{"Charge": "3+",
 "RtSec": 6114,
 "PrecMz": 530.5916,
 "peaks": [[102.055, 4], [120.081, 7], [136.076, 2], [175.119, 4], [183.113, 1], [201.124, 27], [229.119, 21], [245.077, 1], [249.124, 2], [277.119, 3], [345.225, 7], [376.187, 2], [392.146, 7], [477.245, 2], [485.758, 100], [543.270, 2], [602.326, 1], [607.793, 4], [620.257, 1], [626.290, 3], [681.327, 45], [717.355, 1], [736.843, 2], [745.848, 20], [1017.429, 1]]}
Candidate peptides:
- VEFEDPRDAADAVR | 0.99
PTMs: none
Precursor mass error: +3.0 ppm
Share of listed intensity explained: 98%
Bond coverage: 9 of 13
Taxon: Homo sapiens
Precursor neutral mass: 1588.753 Da
Ions assigned:
102.055,immonium E
120.081,immonium F
175.119,y(1)
201.124,a(2)
229.119,b(2)
245.077,internal ED
249.124,internal EF-CO
277.119,internal EF
345.225,y(3)
376.187,b(3)
392.146,internal FED
477.245,y(9)-NH3^2
485.758,y(9)^2
543.270,y(10)^2
602.326,y(6)
607.793,y(11)^2
620.257,b(5)
626.290,internal PRDAAD
681.327,y(12)^2
717.355,y(7)
736.843,y(13)-H2O^2
745.848,y(13)^2

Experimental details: Species: Homo sapiens. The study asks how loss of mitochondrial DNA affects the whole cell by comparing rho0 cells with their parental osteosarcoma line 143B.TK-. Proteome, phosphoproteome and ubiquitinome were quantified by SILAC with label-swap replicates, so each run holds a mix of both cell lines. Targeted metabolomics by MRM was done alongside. The sample: material: cells; strain: 143B.TK- and its rho0 derivative (mixed); method: SILAC labelling, Q Exactive; silac mix: rho0 cells versus parental 143B.TK- cells. Peptides were fragmented with HCD.